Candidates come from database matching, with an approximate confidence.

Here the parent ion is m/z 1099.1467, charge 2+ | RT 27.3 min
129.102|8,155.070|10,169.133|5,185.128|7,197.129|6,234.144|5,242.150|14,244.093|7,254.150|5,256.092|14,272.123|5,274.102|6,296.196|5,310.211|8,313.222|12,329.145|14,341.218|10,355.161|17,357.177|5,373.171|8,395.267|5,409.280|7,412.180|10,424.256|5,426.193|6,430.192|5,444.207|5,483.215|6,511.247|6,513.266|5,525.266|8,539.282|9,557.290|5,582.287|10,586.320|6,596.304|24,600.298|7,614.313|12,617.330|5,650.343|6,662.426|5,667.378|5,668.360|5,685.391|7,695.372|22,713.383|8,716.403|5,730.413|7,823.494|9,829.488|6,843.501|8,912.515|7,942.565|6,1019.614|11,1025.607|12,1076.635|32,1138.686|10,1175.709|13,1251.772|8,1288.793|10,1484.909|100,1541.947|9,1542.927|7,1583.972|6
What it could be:
1) ALGVD[+57.0215]TVPVLVGPVSYLLLSK, 0.90
Error: +0.9 ppm | Cleavages seen: 12 of 20 | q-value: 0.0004 | Neutral mass: 2196.279 Da
Labelled peaks: 1484.91: y14, 1076.64: y10, 596.30: b6-H2O, 695.37: b7-H2O, 355.16: int VD[+57.0215]T-H2O, 256.09: int D[+57.0215]T-H2O, 242.15: b3, 329.15: int GVD[+57.0215], 1175.71: y11, 614.31: b6, 313.22: a4, 1019.61: y9, 341.22: b4, 1288.79: y12, 823.49: y7, 310.21: int PVL, 129.10: y1-H2O, 713.38: b7, 373.17: int VD[+57.0215]T, 409.28: int VPVL, 185.13: b2, 685.39: a7, 197.13: int VP, 1583.97: y15, 586.32: a6, 274.10: int D[+57.0215]T, 169.13: int VP-CO, 254.15: int VGP, 430.19: int GVD[+57.0215]T, 234.14: y2, 513.27: b5, 296.20: int VPV, 272.12: int VD[+57.0215]

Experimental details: This sample is of Arabidopsis thaliana origin. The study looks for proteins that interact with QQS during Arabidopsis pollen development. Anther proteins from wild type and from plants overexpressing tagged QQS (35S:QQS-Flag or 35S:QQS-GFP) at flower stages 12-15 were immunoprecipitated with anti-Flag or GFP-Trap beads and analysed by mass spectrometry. Experimental condition: material: anthers; time: flower stage 12-15; extract: immunoprecipitate. Cleaved with trypsin. Spectra from LTQ, fragmentation method HCD.